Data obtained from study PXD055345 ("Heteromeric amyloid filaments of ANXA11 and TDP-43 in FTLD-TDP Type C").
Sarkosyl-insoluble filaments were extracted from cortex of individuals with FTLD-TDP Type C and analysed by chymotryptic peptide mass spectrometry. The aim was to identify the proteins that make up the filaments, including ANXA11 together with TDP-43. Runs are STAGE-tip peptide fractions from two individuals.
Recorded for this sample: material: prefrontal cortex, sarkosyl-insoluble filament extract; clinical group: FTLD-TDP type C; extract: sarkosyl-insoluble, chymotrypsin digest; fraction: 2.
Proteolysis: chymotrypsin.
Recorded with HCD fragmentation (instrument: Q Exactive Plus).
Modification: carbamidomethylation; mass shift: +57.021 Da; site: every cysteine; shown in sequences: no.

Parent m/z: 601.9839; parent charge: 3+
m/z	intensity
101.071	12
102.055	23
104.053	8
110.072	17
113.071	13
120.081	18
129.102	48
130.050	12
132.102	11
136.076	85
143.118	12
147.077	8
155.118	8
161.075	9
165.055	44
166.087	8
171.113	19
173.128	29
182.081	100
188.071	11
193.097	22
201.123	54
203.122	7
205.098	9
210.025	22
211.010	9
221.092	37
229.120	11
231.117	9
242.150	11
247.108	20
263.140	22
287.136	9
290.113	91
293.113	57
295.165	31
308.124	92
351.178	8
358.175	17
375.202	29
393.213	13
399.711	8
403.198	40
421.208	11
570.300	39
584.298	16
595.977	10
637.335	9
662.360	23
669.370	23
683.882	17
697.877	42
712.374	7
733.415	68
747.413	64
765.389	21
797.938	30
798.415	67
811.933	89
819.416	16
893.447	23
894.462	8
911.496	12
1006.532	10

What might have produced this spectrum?
LRNADVELQQRAVEY, probability 99%

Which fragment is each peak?
101.071 [immonium Q], 102.055 [immonium E], 136.076 [immonium Y], 143.118 [int(AV-CO)], 171.113 [int(AV)], 182.081 [y1], 201.123 [int(VE-CO)], 229.120 [int(VE)], 242.150 [int(LQ)], 293.113 [y2-H2O], 399.711 [b7 2+], 570.300 [b5], 595.977 [p-H2O 3+], 637.335 [y5], 662.360 [b11 2+], 669.370 [b6], 697.877 [b12 2+], 747.413 [b13 2+], 765.389 [y6], 798.415 [b7], 811.933 [b14 2+], 893.447 [y7], 894.462 [b8-NH3], 911.496 [b8], 1006.532 [y8]

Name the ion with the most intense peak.
Ion y1 is the peak at m/z 182.081: the last residue (Y), charge 1+.

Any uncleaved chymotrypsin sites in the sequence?
Missed sites: 2, after L1 and L8.

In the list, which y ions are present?
y1, y5, y6, y7 and y8.